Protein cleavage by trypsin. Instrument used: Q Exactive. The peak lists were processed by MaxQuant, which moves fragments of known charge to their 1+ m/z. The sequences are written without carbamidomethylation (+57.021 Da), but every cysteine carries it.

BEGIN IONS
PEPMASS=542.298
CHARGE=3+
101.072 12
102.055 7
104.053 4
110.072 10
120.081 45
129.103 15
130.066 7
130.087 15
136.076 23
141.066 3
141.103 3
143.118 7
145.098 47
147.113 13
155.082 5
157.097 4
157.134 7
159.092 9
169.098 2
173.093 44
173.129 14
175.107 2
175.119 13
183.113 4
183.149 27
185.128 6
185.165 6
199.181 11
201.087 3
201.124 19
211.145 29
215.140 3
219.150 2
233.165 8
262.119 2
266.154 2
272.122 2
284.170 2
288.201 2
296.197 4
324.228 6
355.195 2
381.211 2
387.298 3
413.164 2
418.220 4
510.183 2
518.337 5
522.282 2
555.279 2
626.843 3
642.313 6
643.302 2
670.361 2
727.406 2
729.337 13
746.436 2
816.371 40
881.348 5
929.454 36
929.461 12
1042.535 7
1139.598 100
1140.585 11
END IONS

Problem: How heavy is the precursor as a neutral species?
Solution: A neutral mass of 1623.872 Da follows from (m/z − 1.00728) × 3.

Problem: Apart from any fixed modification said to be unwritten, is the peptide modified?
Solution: Modifications to report: none.

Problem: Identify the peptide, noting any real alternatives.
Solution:
  TALSLPLLSSSHWGR	0.99

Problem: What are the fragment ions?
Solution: 1139.60 y(10) | 145.10 a(2) | 173.09 b(2) | 816.37 y(7) | 211.15 int(LP) | 183.15 int(LP-CO) | 201.12 int(LS) | 173.13 int(LS-CO) | 729.34 y(6) | 175.12 y(1) | 929.46 y(8) | 110.07 imm(H) | 159.09 imm(W) | 1042.54 y(9) | 157.13 int(AL-CO) | 185.13 int(AL) | 324.23 int(LPL) | 642.31 y(5) | 155.08 b(2)-H2O | 418.22 y(3) | 183.11 int(LS-H2O) | 626.84 y(11) 2+ | 555.28 y(4) | 355.20 b(4)-H2O | 670.36 y(12) 2+